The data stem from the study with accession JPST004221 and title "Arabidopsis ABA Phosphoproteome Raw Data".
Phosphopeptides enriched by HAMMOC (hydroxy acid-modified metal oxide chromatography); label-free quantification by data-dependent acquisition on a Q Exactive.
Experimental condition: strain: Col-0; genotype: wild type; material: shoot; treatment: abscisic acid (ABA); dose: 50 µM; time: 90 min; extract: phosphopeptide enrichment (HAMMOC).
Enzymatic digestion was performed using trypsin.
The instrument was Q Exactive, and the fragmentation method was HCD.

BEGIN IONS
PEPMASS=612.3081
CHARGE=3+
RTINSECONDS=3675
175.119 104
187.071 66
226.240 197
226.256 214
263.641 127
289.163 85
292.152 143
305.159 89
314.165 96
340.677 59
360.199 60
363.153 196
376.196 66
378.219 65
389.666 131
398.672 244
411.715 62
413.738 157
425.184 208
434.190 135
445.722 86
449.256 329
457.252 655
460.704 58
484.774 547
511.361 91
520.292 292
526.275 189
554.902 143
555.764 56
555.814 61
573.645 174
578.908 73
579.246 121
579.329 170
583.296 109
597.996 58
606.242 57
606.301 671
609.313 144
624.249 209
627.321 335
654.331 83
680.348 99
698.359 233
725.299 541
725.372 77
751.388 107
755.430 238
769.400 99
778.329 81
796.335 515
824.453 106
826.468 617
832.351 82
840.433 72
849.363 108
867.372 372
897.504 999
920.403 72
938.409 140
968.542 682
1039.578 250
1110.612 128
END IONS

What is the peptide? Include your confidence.
- KGLIVDEAAAAATS[Phospho]PANR | 0.99

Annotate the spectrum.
{"y1": 175.119, "y2": 289.163, "y3": 360.199, "y4": 457.252, "y5": 624.249, "y6": 725.299, "y6^2+": 363.153, "y7": 796.335, "y7^2+": 398.672, "y8": 867.372, "y8^2+": 434.190, "y9": 938.409, "b5": 511.361, "b7": 755.430, "b7^2+": 378.219, "b8": 826.468, "b8^2+": 413.738, "b9": 897.504, "b9^2+": 449.256, "b10": 968.542, "b10^2+": 484.774, "b11": 1039.578, "b11^2+": 520.292, "b12": 1110.612, "b12^2+": 555.814, "y5-98": 526.275, "y5-18": 606.242, "y5-98^2+": 263.641, "y6-98": 627.321, "y6-98^2+": 314.165, "y7-98": 698.359, "y7-18": 778.329, "y7-18^2+": 389.666, "y8-98": 769.400, "y8-18": 849.363, "y8-18^2+": 425.184, "y9-98": 840.433, "y9-18": 920.403, "y9-18^2+": 460.704, "p-18^3+": 606.301}